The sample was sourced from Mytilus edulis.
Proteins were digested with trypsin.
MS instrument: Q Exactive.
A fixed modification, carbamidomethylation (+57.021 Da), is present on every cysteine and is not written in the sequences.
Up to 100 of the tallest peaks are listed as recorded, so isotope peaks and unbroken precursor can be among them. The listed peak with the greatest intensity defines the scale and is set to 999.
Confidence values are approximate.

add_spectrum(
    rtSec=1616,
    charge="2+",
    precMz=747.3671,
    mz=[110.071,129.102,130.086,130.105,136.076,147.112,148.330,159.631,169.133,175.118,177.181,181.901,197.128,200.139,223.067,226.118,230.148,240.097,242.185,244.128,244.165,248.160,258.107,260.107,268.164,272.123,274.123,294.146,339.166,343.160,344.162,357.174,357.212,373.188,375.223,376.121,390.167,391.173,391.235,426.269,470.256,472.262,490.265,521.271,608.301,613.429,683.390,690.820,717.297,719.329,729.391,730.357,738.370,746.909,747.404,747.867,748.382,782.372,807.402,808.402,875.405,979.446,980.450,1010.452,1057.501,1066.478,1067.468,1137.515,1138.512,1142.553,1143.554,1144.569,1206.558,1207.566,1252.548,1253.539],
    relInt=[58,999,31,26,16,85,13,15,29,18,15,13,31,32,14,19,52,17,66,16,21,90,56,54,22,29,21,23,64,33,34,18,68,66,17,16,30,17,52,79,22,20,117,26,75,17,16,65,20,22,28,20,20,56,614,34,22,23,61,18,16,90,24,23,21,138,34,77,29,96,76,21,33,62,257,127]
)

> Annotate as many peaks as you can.
| m/z | ion |
|---|---|
| 147.11 | y1 |
| 248.16 | y2 |
| 521.27 | y4 |
| 608.30 | y5 |
| 807.40 | y7 |
| 979.45 | y9 |
| 1066.48 | y10 |
| 1137.52 | y11 |
| 1252.55 | y12 |
| 690.82 | y13++ |
| 242.19 | b2 |
| 357.21 | b3 |
| 129.10 | y1-H2O |
| 130.09 | y1-NH3 |
| 230.15 | y2-H2O |
| 719.33 | y6-NH3 |
| 130.11 | y1-H2O isotope |
| 808.40 | y7 isotope |
| 980.45 | y9 isotope |
| 1138.51 | y11 isotope |

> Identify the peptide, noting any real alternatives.
LKDASGDAQSCITK
Conf.: very strong, 99%

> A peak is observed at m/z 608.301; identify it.
The peak at m/z 608.301 comes from y5, that is, the last 5 residues (SCITK), charge 1+.